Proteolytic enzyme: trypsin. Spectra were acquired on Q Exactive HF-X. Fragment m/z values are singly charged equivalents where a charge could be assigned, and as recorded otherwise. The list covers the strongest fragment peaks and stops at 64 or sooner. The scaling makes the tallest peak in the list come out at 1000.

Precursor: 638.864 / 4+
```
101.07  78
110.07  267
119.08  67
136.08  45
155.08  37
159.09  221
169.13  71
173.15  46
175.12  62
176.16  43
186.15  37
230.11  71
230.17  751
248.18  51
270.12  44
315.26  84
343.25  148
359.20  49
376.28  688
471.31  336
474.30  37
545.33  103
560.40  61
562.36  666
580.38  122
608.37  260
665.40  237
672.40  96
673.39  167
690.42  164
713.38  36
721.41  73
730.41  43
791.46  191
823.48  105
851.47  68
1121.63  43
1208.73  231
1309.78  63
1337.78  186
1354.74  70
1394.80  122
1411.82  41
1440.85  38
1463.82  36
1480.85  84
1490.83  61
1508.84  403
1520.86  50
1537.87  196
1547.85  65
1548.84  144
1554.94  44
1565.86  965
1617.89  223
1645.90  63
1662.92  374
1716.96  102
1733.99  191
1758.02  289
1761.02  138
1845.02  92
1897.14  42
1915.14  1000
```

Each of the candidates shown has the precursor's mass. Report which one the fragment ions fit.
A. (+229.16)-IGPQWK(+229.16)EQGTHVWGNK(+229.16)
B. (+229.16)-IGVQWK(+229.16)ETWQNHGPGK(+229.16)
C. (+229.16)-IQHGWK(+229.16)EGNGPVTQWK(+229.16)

(+229.16)-IQHGWK(+229.16)EGNGPVTQWK(+229.16) (C). b and y ions matched in the spectrum: 2 for A, 2 for B and 15 for C.

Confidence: high, 99%
Interpreted peaks: y1 = 376.28, y2 = 562.36, y3 = 690.42, y4 = 791.46, b1 = 343.25, b2 = 471.31, b3 = 608.37, b4 = 665.40, b5 = 851.47, b6 = 1208.73, b7 = 1337.78, b8 = 1394.80, b9 = 1508.84, b10 = 1565.86, b11 = 1662.92, y2-17 = 545.33, y3-18 = 672.40, y3-17 = 673.39, b9-18 = 1490.83, b10-18 = 1547.85, b10-17 = 1548.84, b11-17 = 1645.90, b13-18 = 1845.02, a1 = 315.26, a3 = 580.38, a5 = 823.48, a7 = 1309.78, a9 = 1480.85, a10 = 1537.87, GP internal = 155.08, TQ internal = 230.11, GWK(+229.16)E internal = 730.41, immonium Q = 101.07, immonium H = 110.07, immonium W = 159.09, whole tag = 230.17